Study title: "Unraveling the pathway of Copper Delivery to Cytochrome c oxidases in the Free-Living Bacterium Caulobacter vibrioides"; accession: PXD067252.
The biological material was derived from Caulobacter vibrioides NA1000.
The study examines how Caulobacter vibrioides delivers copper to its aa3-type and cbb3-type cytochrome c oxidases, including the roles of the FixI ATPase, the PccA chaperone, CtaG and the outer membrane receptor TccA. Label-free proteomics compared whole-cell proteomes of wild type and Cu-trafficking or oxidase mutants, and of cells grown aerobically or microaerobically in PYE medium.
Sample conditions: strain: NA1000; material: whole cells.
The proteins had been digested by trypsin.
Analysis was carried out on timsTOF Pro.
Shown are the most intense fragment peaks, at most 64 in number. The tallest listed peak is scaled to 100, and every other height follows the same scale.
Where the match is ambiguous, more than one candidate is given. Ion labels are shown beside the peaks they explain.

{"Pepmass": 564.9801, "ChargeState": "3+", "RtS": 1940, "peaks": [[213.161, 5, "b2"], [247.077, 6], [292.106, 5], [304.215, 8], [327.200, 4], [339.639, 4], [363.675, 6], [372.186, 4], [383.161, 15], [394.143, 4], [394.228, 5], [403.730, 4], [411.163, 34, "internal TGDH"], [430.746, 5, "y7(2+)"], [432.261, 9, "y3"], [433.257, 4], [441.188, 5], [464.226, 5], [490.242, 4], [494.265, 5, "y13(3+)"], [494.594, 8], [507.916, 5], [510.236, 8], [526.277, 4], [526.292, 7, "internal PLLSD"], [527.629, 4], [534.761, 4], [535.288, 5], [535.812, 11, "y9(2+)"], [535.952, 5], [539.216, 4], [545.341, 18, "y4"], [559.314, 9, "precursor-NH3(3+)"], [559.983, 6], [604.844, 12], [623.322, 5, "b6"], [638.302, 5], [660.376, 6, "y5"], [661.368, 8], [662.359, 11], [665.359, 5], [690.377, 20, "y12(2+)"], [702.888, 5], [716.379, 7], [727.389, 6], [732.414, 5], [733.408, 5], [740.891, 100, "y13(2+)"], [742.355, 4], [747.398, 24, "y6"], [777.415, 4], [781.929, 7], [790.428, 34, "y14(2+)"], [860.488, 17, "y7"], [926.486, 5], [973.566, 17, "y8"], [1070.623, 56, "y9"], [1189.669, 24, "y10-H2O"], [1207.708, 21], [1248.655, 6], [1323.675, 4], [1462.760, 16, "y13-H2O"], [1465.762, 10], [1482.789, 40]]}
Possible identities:
1. LVTGDHPLLSDLEKR (prob. 99%)
Calculated monoisotopic mass: 1691.9206 Da
Matched intensity: 58%
Backbone bonds with an ion: 10 of 14
Protein match: Putative 8-amino-7-oxononanoate synthase (bioF, B8GVE2)
Position in protein: 79-93
Organism: Caulobacter vibrioides
Neutral mass: 1691.918 Da
Order taken from the database: G4-H6, E13-R15